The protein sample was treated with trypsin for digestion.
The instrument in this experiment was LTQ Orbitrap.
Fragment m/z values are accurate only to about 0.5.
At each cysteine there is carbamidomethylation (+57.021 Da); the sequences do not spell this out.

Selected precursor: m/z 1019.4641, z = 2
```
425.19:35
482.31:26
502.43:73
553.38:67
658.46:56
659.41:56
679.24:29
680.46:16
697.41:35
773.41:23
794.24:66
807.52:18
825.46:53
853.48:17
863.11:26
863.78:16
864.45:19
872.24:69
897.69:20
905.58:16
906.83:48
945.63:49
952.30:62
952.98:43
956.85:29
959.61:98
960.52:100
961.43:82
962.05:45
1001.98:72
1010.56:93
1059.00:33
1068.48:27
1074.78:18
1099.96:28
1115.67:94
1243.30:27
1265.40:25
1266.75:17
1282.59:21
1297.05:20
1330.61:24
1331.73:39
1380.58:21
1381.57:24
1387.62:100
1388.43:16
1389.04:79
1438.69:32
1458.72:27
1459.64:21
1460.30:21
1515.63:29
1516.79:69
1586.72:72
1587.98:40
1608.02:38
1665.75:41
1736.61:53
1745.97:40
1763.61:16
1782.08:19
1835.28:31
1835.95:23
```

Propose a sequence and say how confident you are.
AGS[Phospho]GVAGAGSGAGVGEDGVAGVAGK
Probability: 99%

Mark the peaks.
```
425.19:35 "b6-H3PO4"
482.31:26 "b7-H3PO4"
502.43:73 "y6"
553.38:67 "b8-H3PO4"
658.46:56 "y8"
659.41:56 "?"
679.24:29 "?"
680.46:16 "?"
697.41:35 "b10-H3PO4"
773.41:23 "y9"
794.24:66 "y20++"
807.52:18 "?"
825.46:53 "b12-H3PO4"
853.48:17 "?"
863.11:26 "y22-H2O++"
863.78:16 "?"
864.45:19 "?"
872.24:69 "y22++"
897.69:20 "?"
905.58:16 "b12-H2O"
906.83:48 "?"
945.63:49 "?"
952.30:62 "?"
952.98:43 "?"
956.85:29 "?"
959.61:98 "y11"
960.52:100 "?"
961.43:82 "?"
962.05:45 "?"
1001.98:72 "?"
1010.56:93 "parent-H2O++"
1059.00:33 "?"
1068.48:27 "?"
1074.78:18 "?"
1099.96:28 "?"
1115.67:94 "y13"
1243.30:27 "?"
1265.40:25 "b16"
1266.75:17 "?"
1282.59:21 "b17-H3PO4"
1297.05:20 "?"
1330.61:24 "y16"
1331.73:39 "?"
1380.58:21 "b17"
1381.57:24 "?"
1387.62:100 "y17"
1388.43:16 "y17 isotope"
1389.04:79 "?"
1438.69:32 "b19-H3PO4"
1458.72:27 "y18"
1459.64:21 "y18 isotope"
1460.30:21 "?"
1515.63:29 "y19"
1516.79:69 "?"
1586.72:72 "y20"
1587.98:40 "?"
1608.02:38 "?"
1665.75:41 "b22-H3PO4"
1736.61:53 "?"
1745.97:40 "?"
1763.61:16 "b22"
1782.08:19 "?"
1835.28:31 "?"
1835.95:23 "?"
```

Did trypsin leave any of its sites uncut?
No, none.